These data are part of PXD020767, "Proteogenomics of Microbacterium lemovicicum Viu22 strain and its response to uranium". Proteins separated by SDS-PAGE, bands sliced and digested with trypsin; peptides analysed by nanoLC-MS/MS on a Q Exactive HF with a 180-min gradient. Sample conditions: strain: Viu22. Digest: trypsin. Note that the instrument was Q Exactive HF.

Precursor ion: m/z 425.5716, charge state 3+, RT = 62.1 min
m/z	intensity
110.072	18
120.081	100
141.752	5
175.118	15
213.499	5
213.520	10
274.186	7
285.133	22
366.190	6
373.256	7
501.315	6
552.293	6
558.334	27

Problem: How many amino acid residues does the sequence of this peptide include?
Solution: 12 residues in total.

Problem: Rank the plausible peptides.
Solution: HFVVSFGGAVVR
Certainty: 98%

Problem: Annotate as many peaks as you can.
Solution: Imm-H (110.072), Imm-F (120.081), y1 (175.118), y2 (274.186), b2 (285.133), b3-H2O (366.190), y3 (373.256), y5 (501.315), b5-H2O (552.293), y6 (558.334)

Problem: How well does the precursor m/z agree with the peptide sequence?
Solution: Taking 425.5717 as the calculated m/z, the error equals -0.1 ppm.

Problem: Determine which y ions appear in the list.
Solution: y1, y2, y3, y5 and y6.

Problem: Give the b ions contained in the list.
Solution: b2.